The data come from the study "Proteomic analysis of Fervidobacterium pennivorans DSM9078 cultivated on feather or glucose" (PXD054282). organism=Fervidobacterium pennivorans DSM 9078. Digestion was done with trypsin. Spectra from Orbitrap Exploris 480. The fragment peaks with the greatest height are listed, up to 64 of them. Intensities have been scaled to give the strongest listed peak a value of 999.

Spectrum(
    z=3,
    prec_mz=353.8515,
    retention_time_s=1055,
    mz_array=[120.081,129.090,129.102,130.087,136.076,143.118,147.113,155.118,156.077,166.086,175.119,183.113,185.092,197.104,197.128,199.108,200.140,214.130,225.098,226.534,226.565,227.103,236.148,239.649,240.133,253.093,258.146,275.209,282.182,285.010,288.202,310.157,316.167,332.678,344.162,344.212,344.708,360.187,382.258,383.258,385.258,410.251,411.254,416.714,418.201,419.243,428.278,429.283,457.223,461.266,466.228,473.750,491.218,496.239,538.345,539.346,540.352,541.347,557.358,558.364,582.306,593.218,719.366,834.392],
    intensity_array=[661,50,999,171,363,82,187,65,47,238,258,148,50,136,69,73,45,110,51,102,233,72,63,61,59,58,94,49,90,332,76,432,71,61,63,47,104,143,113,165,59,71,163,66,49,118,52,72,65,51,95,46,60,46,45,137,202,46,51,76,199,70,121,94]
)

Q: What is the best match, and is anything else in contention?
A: KPDHYMLR (99%)

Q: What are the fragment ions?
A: {"175.119": "y1+", "288.202": "y2+", "419.243": "y3+", "582.306": "y4+", "719.366": "y5+", "360.187": "y5++", "834.392": "y6+", "466.228": "y7++", "457.223": "y7-H2O++", "136.076": "imm Y"}

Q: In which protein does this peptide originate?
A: ABC-type maltose transport systems, permease component (Ferpe_0982, H9UC49), residues 582 to 589.

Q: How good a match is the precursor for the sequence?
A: Since the calculated m/z is 353.8517, the error works out to -0.4 ppm.

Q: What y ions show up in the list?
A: y1, y2, y3, y4, y5, y6 and y7.